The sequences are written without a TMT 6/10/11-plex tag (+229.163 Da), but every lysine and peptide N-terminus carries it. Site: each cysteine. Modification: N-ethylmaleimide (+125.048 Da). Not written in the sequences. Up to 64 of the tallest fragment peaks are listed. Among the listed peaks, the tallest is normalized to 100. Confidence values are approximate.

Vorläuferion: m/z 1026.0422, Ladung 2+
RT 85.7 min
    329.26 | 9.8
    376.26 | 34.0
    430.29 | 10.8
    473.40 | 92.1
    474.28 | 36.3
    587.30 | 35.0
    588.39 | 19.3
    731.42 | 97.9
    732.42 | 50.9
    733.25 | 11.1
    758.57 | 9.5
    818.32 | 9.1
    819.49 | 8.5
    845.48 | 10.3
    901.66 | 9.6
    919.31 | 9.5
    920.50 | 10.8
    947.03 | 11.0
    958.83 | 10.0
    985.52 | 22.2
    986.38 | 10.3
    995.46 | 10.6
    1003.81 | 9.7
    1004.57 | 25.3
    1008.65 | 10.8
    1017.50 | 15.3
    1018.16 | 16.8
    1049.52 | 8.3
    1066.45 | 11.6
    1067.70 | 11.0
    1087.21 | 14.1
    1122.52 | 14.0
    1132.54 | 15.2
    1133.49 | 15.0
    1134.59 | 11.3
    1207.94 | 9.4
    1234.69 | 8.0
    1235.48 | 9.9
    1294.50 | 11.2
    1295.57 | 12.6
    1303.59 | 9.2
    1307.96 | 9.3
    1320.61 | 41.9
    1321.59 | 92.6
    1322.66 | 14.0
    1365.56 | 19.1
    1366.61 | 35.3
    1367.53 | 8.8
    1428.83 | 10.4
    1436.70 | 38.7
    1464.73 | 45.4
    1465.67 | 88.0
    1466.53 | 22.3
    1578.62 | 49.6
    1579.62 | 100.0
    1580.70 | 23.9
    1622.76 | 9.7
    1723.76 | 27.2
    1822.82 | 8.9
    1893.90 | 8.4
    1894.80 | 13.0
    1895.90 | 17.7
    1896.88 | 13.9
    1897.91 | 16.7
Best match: VTWDSTFCAVNPK (99%)
Modifications: only the fixed ones | Matched intensity: 42% | Cleavages seen: 11 of 12 | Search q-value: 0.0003 | Protein's organism: Mus musculus
Identified fragments: b1 329.26, y1 376.26, b2 430.29, y2 473.40, y2 13C 474.28, y3 587.30, b4 731.42, b4 13C 732.42, b5 818.32, b6 919.31, y6 985.52, y6 13C 986.38, b7 1066.45, y7 1132.54, b8 1294.50, y9-NH3 1303.59, y9 1320.61, b9 1365.56, b10 1464.73, b11 1578.62

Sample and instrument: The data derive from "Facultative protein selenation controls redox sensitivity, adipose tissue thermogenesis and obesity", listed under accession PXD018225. The biological source of the sample is Mus musculus. Protease for the digest: trypsin. Instrument used: LTQ Orbitrap Velos. Fragmentation used: CID. Fragments were measured at unit resolution, so match them within 0.5 m/z.